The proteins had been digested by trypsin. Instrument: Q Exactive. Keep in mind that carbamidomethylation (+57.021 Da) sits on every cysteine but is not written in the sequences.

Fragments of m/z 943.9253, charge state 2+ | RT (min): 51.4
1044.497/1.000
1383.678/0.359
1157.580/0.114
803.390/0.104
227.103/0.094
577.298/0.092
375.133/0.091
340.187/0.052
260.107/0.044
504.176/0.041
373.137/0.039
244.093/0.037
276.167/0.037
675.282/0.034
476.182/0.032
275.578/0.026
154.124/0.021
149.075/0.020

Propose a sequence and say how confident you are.
MQDEPELPGSPEATETR (very high)

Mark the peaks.
y10 1044.497; y13 1383.678; y11 1157.580; y7 803.390; internal EP 227.103; y5 577.298; b3 375.133; internal PEL 340.187; b2 260.107; b4 504.176; internal QDE 373.137; internal QD 244.093; y2 276.167; a4 476.182

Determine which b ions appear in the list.
b2, b3 and b4.

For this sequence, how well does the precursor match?
The error is -0.2 ppm, given a calculated m/z of 943.9255.

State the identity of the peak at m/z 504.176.
For m/z 504.176, the assignment is b4: the first 4 residues (MQDE), charge 1+.

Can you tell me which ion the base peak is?
You are looking at y10 at m/z 1044.497, which corresponds to the last 10 residues (PGSPEATETR), charge 1+.